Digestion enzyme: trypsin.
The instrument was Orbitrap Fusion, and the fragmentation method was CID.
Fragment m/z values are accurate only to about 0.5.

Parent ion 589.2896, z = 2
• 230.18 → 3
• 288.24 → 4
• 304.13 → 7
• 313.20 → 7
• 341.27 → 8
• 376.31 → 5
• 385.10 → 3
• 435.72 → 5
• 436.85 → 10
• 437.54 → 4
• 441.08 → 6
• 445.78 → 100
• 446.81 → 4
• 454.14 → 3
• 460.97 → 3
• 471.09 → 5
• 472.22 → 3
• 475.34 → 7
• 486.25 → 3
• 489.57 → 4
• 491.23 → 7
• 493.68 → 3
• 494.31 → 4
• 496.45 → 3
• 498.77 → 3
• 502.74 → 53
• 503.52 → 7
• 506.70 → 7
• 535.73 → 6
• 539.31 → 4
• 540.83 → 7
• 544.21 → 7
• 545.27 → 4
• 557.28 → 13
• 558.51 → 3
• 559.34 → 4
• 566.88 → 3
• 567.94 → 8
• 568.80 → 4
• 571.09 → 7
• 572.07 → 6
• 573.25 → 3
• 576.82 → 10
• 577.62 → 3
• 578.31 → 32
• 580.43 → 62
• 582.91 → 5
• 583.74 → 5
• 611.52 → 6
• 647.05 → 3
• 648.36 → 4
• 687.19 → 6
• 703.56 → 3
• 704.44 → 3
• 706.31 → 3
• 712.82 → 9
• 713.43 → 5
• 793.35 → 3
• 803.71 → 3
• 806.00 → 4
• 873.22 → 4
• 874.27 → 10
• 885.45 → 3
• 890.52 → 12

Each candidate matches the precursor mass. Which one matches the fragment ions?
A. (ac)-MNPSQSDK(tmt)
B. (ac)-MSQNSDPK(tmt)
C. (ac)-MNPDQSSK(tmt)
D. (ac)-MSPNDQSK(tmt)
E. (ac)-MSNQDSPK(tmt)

Candidate A, (ac)-MNPSQSDK(tmt).

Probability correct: 99%
Matched peaks:
445.78: y6++
580.43: parent-H2O++
502.74: y7++
578.31: y3
890.52: y6
436.85: y6-H2O++
491.23: y2
687.19: b6
376.31: y1
454.14: b4-H2O
706.31: y4
385.10: b3
793.35: y5